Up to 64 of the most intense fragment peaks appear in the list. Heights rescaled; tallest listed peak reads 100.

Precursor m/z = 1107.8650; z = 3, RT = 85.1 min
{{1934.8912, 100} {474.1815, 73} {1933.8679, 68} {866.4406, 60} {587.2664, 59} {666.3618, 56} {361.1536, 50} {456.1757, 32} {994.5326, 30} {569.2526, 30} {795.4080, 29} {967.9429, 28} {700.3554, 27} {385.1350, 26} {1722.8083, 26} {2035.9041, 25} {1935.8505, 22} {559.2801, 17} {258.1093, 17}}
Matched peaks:
  666.3618 y6
  795.4080 y7
  866.4406 y8
  994.5326 y9
  1933.8679 y17
  474.1815 b5
  587.2664 b6
  700.3554 b7
  1935.8505 b18
  385.1350 b4-H2O
  456.1757 b5-H2O
  569.2526 b6-H2O
  258.1093 internal-EGA
  361.1536 internal-M[Oxidation]NV
Candidates: {"DTEGALLNLM[Oxidation]NVTPDGDYQTYKAESGAYIR": 0.90}
Modified residues: oxidation on M10
Elemental formula: C143H221N37O52S
Calculated mass: 3320.5507 Da
Precursor mass error: +6.8 ppm
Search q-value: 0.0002

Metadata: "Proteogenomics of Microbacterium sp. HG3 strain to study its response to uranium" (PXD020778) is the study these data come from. Organism: Microbacterium sp. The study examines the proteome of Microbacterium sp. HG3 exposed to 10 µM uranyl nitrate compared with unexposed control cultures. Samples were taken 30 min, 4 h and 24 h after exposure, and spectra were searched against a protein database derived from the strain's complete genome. Recorded for this sample: strain: HG3. Digest: trypsin. Source instrument: Q Exactive HF.